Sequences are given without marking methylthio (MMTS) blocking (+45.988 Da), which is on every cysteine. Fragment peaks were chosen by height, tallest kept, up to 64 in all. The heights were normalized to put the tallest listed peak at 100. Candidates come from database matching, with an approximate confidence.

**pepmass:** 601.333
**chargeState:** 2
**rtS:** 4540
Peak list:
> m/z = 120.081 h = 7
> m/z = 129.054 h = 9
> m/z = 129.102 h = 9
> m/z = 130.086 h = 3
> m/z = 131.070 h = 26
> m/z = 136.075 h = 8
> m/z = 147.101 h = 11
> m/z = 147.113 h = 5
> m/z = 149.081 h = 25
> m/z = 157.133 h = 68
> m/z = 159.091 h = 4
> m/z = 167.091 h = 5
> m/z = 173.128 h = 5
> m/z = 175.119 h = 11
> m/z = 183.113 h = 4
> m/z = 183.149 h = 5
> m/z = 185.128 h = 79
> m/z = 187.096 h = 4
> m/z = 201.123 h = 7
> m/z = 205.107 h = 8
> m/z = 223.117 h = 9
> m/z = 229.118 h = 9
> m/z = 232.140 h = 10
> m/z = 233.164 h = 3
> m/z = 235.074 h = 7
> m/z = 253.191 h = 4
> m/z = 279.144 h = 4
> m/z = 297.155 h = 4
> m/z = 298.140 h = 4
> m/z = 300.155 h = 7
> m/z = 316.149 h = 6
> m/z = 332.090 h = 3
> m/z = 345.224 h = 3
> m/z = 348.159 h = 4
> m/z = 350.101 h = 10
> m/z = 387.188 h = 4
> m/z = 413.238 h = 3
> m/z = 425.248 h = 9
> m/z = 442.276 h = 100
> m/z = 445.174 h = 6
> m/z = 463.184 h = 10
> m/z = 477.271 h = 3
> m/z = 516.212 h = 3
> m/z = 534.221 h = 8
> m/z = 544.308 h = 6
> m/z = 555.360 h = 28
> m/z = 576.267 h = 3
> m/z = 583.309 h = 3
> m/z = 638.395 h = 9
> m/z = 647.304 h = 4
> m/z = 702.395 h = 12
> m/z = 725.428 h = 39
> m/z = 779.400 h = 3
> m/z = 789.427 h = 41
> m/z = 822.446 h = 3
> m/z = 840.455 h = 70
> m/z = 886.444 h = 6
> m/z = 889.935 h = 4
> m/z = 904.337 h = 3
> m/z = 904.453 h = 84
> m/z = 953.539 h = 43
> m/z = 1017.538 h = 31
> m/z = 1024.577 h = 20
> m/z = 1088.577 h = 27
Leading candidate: IAIDSM(+15.99)IPIGR
Reliability: firm
Modified residues: oxidation on M6
Formula: C52H92N14O16S
Monoisotopic mass: 1200.6536 Da
Protein's organism: Marchantia polymorpha
Observed mass: 1200.651 Da
Cleavage: one end was not made by the enzyme
Residues the ladder does not order: none
Ions assigned:
a2: 157.133
y1: 175.119
b2: 185.128
ID-CO internal: 201.123
ID internal: 229.118
y2: 232.140
SM(+15.99) internal: 235.074
IDS-H2O internal: 298.140
AID internal: 300.155
IDS internal: 316.149
DSM(+15.99)-H2O internal: 332.090
y3: 345.224
SM(+15.99)I internal: 348.159
DSM(+15.99) internal: 350.101
AIDS internal: 387.188
b4: 413.238
y4-NH3: 425.248
y4: 442.276
IDSM(+15.99) internal: 463.184
y5: 555.360
b6-CH4SO: 583.309
y6-CH4SO: 638.395
b6: 647.304
y6: 702.395
y7-CH4SO: 725.428
y7: 789.427
y8-CH4SO: 840.455
y8-H2O: 886.444
y8: 904.453
y9-CH4SO: 953.539
y9: 1017.538
y10-CH4SO: 1024.577
y10: 1088.577

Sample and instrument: The sample was taken from Marchantia polymorpha. Proteins were cut into peptides with trypsin. Instrument = Orbitrap Exploris 480; fragmentation = HCD.